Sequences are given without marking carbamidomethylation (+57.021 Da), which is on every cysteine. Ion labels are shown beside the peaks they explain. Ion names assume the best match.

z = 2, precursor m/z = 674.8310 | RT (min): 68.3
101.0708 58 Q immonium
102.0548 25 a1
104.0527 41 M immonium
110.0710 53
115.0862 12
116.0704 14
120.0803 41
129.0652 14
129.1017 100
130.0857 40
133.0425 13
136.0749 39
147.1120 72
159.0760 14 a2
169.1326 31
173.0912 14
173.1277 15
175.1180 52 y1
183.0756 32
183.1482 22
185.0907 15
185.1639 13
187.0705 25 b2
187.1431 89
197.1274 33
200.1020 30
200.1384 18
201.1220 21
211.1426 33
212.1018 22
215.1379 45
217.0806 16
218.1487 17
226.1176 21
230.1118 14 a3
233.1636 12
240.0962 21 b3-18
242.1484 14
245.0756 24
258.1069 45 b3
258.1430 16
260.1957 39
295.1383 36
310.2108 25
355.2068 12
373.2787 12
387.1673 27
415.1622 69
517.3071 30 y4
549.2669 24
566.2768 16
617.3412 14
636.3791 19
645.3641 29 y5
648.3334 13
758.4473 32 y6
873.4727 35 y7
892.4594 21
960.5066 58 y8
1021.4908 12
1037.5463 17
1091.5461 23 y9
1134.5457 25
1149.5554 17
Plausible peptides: {"EGAMSDLQTQLR": "99%"}
Share of listed intensity explained: 27%
Backbone bonds with an ion: 8 of 11
Source protein: ELKS/RAB6-interacting/CAST family member 1 (LOC115595301, A0A671VQJ0)
Taxon: Sparus aurata
Precursor neutral mass: 1347.647 Da
Residues the ladder does not order: E1-G2, T9-L11

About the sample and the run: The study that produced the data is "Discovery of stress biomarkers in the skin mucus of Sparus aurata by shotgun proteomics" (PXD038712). Biological source: Sparus aurata. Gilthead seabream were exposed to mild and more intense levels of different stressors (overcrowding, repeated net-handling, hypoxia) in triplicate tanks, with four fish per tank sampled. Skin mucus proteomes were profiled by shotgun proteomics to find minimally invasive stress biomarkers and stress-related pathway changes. Experimental condition: material: skin mucus; treatment: hypoxia. Proteolysis: trypsin. MS instrument: Q Exactive.